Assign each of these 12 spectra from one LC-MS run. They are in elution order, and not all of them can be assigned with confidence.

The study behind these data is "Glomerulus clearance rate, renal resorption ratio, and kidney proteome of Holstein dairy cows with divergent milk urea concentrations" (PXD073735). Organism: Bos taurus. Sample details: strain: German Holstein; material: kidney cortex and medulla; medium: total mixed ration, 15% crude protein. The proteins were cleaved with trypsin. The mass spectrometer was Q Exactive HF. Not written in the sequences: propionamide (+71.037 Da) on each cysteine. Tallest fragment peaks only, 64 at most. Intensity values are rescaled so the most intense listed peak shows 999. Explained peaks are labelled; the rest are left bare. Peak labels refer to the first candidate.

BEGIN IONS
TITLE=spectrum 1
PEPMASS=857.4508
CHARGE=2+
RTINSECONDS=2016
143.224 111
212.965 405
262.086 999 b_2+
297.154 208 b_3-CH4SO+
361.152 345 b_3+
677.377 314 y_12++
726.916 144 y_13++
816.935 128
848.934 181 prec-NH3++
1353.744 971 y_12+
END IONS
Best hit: NM[Oxidation]VPQQALVVREGEK (confidence 60%)

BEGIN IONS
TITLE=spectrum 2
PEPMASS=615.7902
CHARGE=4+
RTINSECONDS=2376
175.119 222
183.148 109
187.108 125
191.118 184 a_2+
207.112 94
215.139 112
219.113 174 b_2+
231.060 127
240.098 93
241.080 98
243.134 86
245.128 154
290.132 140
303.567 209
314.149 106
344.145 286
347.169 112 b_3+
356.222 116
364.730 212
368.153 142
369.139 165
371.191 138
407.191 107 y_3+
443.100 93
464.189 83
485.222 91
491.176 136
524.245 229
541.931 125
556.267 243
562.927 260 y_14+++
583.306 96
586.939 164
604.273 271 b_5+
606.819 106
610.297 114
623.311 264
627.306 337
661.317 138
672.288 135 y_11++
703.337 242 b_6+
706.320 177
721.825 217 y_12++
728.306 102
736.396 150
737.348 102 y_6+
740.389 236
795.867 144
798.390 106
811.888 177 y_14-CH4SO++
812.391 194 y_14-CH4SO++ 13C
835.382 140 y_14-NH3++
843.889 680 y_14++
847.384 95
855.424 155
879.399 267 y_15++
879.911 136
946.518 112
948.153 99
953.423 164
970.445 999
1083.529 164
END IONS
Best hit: FAQEQVAPFVSKM[Oxidation]DEDSKMEK (confidence 90%)

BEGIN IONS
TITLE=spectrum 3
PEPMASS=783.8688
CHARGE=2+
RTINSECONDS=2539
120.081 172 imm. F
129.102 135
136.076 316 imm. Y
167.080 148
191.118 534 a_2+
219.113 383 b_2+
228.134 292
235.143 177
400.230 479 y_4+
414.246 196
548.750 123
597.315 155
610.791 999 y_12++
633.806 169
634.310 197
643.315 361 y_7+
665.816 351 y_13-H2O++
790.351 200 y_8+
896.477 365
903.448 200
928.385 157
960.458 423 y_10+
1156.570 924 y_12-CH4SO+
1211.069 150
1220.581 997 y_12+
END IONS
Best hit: AFQPYGLM[Oxidation]GGEPGAR (confidence 99%)

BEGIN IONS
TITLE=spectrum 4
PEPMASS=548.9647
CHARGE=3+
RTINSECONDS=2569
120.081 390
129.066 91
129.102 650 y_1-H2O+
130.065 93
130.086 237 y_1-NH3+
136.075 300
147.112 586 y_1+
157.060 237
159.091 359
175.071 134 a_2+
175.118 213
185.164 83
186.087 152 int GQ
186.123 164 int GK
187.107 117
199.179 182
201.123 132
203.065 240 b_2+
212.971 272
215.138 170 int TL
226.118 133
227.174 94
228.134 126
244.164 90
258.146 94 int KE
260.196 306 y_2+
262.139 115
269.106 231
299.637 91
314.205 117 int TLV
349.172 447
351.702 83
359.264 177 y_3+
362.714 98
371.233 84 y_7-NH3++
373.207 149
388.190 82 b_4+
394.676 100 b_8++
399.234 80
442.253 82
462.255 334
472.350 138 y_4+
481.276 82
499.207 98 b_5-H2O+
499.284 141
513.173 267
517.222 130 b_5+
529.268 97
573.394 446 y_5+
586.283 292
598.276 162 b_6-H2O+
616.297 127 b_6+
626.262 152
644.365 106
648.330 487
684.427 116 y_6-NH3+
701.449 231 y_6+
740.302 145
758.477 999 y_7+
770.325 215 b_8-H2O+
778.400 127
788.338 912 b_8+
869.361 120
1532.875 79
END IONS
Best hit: SDGKEVGDVGQTLVIK (confidence 99%)
Further peaks fit a co-eluting peptide: MHEDINEEWISDK/3 at m/z 549.24, with y_2+ 262.139, b_2+ 269.106, y_3+ 349.172, y_4+ 462.255, b_4+ 513.173, b_5+ 626.262, y_5+ 648.330, b_6+ 740.302

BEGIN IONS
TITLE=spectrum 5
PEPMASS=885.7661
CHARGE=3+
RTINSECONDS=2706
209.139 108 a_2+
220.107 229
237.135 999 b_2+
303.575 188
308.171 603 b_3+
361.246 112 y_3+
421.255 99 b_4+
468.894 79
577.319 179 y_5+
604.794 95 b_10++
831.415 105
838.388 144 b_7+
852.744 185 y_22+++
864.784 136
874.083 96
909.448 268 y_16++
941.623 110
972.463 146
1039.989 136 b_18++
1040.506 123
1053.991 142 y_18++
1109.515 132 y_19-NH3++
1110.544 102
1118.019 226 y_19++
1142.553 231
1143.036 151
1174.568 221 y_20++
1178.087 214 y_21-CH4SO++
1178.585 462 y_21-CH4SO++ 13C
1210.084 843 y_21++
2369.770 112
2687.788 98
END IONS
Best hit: VHAIQCDVRDPDM[Oxidation]VQNAVSETIK (confidence 90%)

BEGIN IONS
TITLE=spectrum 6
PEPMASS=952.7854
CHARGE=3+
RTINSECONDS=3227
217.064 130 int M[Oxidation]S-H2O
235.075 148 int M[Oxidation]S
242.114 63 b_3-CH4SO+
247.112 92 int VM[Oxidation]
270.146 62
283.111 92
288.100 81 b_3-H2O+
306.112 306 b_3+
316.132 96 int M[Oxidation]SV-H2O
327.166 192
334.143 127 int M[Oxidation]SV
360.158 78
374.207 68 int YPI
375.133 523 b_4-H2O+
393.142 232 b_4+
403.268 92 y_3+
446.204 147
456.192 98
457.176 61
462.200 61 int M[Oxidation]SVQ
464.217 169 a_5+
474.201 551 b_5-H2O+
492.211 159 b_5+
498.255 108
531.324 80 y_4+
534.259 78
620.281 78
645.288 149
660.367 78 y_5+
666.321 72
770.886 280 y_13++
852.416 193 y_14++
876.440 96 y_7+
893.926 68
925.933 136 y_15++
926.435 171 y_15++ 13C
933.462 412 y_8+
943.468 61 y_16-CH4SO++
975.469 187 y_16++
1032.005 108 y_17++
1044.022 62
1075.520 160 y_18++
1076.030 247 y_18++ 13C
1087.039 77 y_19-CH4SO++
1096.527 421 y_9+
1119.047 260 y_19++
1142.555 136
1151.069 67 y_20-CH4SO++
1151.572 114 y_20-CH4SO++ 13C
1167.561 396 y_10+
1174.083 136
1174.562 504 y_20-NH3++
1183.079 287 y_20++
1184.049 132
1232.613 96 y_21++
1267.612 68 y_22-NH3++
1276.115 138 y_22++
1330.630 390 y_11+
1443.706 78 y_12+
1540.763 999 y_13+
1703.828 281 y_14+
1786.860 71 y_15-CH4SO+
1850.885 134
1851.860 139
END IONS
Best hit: SAM[Oxidation]SVQSSLVM[Oxidation]YPIYAYGSEEQKQK (confidence 98%)

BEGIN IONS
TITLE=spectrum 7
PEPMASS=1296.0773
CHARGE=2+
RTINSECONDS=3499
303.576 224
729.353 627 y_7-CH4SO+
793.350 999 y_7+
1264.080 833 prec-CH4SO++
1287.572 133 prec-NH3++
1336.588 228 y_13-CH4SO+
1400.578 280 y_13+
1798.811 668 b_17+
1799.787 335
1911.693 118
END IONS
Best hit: GELLGCFGLTEPNHGSDPSGM[Oxidation]ETR (confidence 60%)

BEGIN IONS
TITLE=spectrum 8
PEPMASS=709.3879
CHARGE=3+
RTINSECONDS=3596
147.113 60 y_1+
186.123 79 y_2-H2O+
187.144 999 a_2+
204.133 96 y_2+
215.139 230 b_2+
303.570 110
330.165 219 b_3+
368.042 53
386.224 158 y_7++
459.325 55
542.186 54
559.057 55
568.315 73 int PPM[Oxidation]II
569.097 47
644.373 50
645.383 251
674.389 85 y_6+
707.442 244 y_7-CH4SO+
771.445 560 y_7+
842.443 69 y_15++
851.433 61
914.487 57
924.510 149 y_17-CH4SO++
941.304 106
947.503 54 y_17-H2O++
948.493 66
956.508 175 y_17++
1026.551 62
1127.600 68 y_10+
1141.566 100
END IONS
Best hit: TIDLSNNKIENLPPM[Oxidation]IIGK (confidence 90%)

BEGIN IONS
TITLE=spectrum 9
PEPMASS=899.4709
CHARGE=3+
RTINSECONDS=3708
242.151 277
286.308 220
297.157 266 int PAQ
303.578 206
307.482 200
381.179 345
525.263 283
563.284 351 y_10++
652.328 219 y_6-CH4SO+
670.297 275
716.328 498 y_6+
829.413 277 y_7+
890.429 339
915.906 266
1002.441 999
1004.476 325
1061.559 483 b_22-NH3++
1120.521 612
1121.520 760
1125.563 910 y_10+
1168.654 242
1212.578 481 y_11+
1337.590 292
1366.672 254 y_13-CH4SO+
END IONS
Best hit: EKIAALQSAGVVVSMSPAQLGTTM[Oxidation]YK (confidence 60%)

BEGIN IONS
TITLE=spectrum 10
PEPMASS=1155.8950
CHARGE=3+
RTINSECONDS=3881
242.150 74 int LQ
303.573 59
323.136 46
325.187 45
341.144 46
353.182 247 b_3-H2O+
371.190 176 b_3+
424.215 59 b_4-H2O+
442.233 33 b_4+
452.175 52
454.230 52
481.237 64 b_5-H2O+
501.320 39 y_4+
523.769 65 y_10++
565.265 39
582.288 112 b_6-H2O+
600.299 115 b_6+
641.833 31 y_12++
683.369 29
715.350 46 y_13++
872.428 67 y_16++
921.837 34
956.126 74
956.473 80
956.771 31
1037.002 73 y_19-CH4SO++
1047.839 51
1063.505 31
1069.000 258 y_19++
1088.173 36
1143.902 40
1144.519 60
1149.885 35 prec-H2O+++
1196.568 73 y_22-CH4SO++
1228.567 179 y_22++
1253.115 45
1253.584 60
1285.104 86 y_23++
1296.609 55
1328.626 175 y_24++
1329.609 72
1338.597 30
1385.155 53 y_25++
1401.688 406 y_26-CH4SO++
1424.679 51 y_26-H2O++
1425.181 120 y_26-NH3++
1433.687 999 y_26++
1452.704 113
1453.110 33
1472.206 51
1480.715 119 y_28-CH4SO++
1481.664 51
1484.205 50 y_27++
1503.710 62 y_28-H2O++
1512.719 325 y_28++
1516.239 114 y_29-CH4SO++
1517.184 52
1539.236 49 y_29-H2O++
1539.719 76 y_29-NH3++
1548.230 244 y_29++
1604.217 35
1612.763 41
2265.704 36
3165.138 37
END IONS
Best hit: ELQAGTPLSLFGDTYESQVM[Oxidation]VHGQGSSEGLRR (confidence 90%)

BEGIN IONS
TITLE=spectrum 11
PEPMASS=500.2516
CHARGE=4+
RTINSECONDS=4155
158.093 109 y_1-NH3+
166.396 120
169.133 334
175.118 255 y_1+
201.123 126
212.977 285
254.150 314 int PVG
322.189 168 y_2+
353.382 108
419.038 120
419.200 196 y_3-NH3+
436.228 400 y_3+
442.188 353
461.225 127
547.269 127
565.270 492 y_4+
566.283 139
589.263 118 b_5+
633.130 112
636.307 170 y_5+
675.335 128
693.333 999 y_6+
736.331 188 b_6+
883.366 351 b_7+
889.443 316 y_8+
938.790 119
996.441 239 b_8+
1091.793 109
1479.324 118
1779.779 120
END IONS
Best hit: LAM[Oxidation]QEFM[Oxidation]ILPVGAENFR (confidence 99%)

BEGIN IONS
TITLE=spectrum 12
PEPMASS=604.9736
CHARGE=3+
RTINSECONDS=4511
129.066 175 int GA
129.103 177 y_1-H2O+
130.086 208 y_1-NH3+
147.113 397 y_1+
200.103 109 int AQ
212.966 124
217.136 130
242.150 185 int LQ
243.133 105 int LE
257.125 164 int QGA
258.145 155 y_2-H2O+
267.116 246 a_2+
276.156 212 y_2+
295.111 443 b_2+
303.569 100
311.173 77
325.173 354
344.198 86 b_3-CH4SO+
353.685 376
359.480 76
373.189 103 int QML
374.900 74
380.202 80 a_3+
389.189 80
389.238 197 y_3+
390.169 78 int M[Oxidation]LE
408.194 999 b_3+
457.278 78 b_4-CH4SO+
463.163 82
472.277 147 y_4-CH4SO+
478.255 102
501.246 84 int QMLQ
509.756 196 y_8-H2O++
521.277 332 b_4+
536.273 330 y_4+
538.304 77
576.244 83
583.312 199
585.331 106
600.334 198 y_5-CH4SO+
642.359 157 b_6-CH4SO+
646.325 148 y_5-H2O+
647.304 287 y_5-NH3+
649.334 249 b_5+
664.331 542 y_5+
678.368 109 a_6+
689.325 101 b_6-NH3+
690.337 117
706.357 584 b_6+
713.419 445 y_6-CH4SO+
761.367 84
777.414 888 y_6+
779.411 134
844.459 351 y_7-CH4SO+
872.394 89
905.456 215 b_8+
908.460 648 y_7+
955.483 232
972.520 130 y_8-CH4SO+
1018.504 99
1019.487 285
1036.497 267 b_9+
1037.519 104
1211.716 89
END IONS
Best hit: M[Oxidation]FLLQGAQMLQM[Oxidation]LEK (confidence 99%)